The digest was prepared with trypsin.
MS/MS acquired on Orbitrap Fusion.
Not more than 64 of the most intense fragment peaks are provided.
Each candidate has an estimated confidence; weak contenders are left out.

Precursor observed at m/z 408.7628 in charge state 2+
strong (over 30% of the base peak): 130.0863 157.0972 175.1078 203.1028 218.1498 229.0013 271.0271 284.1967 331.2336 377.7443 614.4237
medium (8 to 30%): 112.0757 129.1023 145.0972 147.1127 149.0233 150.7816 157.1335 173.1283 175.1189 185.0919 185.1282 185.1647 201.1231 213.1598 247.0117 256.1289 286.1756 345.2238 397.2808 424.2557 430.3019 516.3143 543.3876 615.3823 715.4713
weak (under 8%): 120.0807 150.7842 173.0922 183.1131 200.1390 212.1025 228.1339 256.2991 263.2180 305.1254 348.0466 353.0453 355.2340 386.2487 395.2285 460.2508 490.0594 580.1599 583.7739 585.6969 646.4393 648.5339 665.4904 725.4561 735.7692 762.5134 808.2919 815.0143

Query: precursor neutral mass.
First m/z − 1.00728, then × 2: 815.511 Da.

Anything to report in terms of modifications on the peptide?
No, nothing to report.

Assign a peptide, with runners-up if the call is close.
1) TTALVIAK [99%]

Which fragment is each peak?
147.1127 = y1; 218.1498 = y2; 331.2336 = y3; 430.3019 = y4; 543.3876 = y5; 614.4237 = y6; 715.4713 = y7; 203.1028 = b2; 129.1023 = y1-H2O; 130.0863 = y1-NH3; 200.1390 = y2-H2O; 201.1231 = y2-NH3; 185.0919 = b2-H2O; 256.1289 = b3-H2O; 175.1078 = a2; 145.0972 = TA-CO internal; 157.1335 = AL-CO internal; 173.0922 = TA internal; 185.1282 = AL internal; 185.1647 = LV-CO internal; 213.1598 = LV internal; 284.1967 = ALV internal; 286.1756 = TAL internal; 397.2808 = ALVI internal

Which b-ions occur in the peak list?
b2.

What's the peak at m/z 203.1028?
m/z 203.1028, ion b2, the first 2 residues (TT), charge 1+.